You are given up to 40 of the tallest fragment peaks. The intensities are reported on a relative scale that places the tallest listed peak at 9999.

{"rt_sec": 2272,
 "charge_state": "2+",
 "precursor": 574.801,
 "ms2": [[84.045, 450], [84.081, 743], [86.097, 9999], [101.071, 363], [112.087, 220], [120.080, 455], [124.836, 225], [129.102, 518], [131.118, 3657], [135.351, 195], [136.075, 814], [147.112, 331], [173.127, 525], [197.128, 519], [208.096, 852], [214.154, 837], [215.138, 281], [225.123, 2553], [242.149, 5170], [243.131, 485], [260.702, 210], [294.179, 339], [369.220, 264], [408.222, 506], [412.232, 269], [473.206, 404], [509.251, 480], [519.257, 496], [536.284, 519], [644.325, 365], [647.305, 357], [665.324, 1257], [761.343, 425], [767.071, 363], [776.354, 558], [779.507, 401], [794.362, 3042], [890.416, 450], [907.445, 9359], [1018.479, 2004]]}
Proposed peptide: LQLEEQNFK, probability 0.99
Modified residues: none
Chemical formula: C51H81N13O17
Monoisotopic mass: 1147.5873 Da
Intensity explained: 81%
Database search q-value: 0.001
Protein: Altered inheritance of mitochondria protein 24, mitochondrial (GSPATT00029329001, A0BJI4)
Order not fixed by the main ion series: L1-Q2
Fragment annotation: {"86.097": "imm(L/I)", "907.445": "y7", "242.149": "b2", "794.362": "y6", "225.123": "b2-NH3", "1018.479": "y8-NH3", "665.324": "y5", "214.154": "a2", "84.081": "imm(K-NH3)", "776.354": "y6-H2O", "536.284": "y4", "129.102": "y1-H2O", "408.222": "y3", "519.257": "y4-NH3", "243.131": "int. LE", "509.251": "y8-H2O(2+)", "120.080": "imm(F)", "84.045": "imm(E-H2O)", "890.416": "y7-NH3", "101.071": "imm(Q)", "647.305": "y5-H2O", "294.179": "y2", "147.112": "y1", "215.138": "int. LE-CO"}

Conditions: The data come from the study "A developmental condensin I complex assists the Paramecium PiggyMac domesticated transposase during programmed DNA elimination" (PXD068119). Organism: Paramecium tetraurelia. Protein cleavage by trypsin. Measurements were performed with timsTOF Pro 2 as the instrument.